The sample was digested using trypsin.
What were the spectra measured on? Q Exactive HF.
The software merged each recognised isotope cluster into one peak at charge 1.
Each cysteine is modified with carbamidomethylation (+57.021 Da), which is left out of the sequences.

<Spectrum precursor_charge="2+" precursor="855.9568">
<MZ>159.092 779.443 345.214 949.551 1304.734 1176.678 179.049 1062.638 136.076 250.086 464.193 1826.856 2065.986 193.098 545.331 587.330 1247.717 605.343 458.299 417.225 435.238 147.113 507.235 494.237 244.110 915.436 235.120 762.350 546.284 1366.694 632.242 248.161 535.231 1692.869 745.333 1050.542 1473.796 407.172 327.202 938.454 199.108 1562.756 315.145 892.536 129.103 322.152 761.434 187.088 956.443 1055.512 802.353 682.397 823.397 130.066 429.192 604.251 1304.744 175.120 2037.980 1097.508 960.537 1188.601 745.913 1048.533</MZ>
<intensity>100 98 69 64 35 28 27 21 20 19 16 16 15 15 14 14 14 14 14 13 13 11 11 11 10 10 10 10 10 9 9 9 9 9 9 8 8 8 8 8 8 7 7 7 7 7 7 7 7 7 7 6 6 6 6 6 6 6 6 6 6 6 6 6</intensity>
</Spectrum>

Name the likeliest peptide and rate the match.
GYWGANLGLPHSLPTK
Confidence: 99%

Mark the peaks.
147.11  y1
248.16  y2
345.21  y3
458.30  y4
545.33  y5
682.40  y6
779.44  y7
892.54  y8
949.55  y9
1062.64  y10
1176.68  y11
1247.72  y12
1304.73  y13
745.91  y14²⁺
407.17  b3
464.19  b4
535.23  b5
1366.69  b13
129.10  y1-H2O
327.20  y3-H2O
761.43  y7-H2O
1473.80  y14-NH3
632.24  b6-NH3
745.33  b7-NH3
802.35  b8-NH3
915.44  b9-NH3
193.10  a2
507.24  a5
199.11  internal PT
235.12  internal PH
244.11  internal WG
315.15  internal WGA
322.15  internal PHS
429.19  internal WGAN
435.24  internal LPHS
136.08  Y immonium
159.09  W immonium

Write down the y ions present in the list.
y1, y2, y3, y4, y5, y6, y7, y8, y9, y10, y11, y12, y13 and y14.